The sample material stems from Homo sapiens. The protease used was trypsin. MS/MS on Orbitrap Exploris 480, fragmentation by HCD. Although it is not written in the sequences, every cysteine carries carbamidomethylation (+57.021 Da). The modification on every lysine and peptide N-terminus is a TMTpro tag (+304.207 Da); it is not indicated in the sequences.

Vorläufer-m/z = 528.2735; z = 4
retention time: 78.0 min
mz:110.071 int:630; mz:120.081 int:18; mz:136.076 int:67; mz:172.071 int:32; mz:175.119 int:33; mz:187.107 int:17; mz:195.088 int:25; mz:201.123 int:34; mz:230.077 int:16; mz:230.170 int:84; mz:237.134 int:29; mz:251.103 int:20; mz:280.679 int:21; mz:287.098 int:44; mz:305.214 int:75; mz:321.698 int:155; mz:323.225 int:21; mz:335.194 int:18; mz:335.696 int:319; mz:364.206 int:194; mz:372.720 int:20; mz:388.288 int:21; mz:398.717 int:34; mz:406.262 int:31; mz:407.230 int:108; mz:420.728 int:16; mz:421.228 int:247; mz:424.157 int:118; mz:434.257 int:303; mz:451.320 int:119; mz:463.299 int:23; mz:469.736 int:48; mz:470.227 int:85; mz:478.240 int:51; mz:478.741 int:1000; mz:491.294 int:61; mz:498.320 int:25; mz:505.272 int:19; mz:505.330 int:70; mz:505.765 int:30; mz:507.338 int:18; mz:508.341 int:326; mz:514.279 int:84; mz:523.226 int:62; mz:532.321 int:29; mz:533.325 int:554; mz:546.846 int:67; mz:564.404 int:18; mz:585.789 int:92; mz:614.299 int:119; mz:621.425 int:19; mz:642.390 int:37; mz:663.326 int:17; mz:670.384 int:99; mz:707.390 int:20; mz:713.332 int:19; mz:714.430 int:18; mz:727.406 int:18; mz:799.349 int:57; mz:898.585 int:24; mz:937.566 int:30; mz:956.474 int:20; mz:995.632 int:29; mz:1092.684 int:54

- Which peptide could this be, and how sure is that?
  EVHGNDVDGM[+15.9949]DLGK
Estimated confidence: 0.99

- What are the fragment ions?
  imm. H 110.071 | internal GN 172.071 | internal HG 195.088 | internal ND 230.077 | internal VH 237.134 | internal GND 287.098 | tag ion 305.214 | b3++ 335.696 | b4++ 364.206 | a1 406.262 | b5++ 421.228 | internal HGND 424.157 | b1 434.257 | y1 451.320 | b6-H2O++ 469.736 | b6-NH3++ 470.227 | b6++ 478.741 | a2 505.330 | y2 508.341 | b2 533.325 | b8++ 585.789 | b9++ 614.299 | y3 621.425 | a3 642.390 | b3 670.384 | b4 727.406 | b6 956.474

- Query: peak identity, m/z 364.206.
  You are looking at b4++ at m/z 364.206, which corresponds to the first 4 residues (EVHG), charge 2+.

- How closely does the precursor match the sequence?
  The theoretical value, m/z 528.2737, yields a relative error of -0.4 ppm.